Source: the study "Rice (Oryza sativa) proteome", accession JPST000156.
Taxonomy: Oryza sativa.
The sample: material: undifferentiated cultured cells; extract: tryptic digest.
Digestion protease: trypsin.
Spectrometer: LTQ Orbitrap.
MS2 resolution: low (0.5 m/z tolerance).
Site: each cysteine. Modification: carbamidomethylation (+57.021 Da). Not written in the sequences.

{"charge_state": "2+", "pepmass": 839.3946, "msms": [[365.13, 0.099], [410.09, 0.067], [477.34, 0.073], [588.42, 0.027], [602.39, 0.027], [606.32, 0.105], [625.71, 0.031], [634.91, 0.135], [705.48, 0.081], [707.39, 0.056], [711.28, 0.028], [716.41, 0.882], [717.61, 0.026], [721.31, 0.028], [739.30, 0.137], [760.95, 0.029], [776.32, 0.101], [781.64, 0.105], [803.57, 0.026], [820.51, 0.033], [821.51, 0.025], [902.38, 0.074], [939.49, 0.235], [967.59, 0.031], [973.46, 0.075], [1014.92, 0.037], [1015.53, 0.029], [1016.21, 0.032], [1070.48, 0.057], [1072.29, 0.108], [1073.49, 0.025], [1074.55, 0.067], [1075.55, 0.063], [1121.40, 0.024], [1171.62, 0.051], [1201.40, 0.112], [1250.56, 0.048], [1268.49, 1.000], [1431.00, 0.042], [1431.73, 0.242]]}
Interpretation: VFYPTMYAVESENK
Conf.: 99%
Other candidates: none found
Mass error: -0.6 ppm; Bond coverage: 9 of 13; Measured neutral mass: 1676.775 Da
Fragment ions:
m/z 477.34: y4
m/z 606.32: y5
m/z 705.48: y6
m/z 776.32: y7
m/z 939.49: y8
m/z 1070.48: y9
m/z 1171.62: y10
m/z 1268.49: y11
m/z 634.91: y11²⁺
m/z 1431.73: y12
m/z 716.41: y12²⁺
m/z 410.09: b3
m/z 739.30: b6
m/z 902.38: b7
m/z 973.46: b8
m/z 1072.29: b9
m/z 1201.40: b10
m/z 1250.56: y11-H2O
m/z 707.39: y12-H2O²⁺
m/z 721.31: b6-H2O
m/z 711.28: a6